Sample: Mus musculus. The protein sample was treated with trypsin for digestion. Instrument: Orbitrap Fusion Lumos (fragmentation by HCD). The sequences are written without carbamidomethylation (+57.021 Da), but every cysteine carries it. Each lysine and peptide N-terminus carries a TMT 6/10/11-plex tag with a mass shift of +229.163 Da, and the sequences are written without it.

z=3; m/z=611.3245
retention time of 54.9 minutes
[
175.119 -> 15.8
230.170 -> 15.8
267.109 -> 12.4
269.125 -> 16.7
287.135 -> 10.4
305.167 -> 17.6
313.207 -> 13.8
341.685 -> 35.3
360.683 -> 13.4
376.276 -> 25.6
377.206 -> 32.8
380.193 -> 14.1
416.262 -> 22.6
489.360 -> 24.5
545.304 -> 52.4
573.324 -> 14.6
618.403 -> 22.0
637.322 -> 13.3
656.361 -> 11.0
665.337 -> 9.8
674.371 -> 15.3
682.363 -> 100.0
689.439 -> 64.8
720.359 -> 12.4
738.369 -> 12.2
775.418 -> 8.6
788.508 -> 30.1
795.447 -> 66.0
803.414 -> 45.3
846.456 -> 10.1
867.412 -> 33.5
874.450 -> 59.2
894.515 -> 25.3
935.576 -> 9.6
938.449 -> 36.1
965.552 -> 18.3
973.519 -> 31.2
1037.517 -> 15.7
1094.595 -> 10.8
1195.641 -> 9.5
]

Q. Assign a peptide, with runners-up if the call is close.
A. M(ox)PYTEAVIHEIQR (prob. 99%)

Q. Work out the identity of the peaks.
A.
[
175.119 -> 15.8 [y1]
230.170 -> 15.8 [cleaved tag]
267.109 -> 12.4 [internal HE]
269.125 -> 16.7 [none]
287.135 -> 10.4 [none]
305.167 -> 17.6 [none]
313.207 -> 13.8 [none]
341.685 -> 35.3 [y5^2+]
360.683 -> 13.4 [none]
376.276 -> 25.6 [none]
377.206 -> 32.8 [b1]
380.193 -> 14.1 [internal IHE]
416.262 -> 22.6 [y3]
489.360 -> 24.5 [none]
545.304 -> 52.4 [y4]
573.324 -> 14.6 [b3-CH4SO]
618.403 -> 22.0 [none]
637.322 -> 13.3 [b3]
656.361 -> 11.0 [none]
665.337 -> 9.8 [y5-NH3]
674.371 -> 15.3 [b4-CH4SO]
682.363 -> 100.0 [y5]
689.439 -> 64.8 [none]
720.359 -> 12.4 [b4-H2O]
738.369 -> 12.2 [b4]
775.418 -> 8.6 [none]
788.508 -> 30.1 [none]
795.447 -> 66.0 [y6]
803.414 -> 45.3 [b5-CH4SO]
846.456 -> 10.1 [none]
867.412 -> 33.5 [b5]
874.450 -> 59.2 [b6-CH4SO]
894.515 -> 25.3 [y7]
935.576 -> 9.6 [none]
938.449 -> 36.1 [b6]
965.552 -> 18.3 [y8]
973.519 -> 31.2 [b7-CH4SO]
1037.517 -> 15.7 [b7]
1094.595 -> 10.8 [y9]
1195.641 -> 9.5 [y10]
]

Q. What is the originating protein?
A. Cytochrome P450 2A4 (Cyp2a4, P15392), residues 349 to 361 (other genes whose proteins hold it: 2).

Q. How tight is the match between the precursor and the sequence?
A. theoretical_mz=611.3240; error=+0.9 ppm.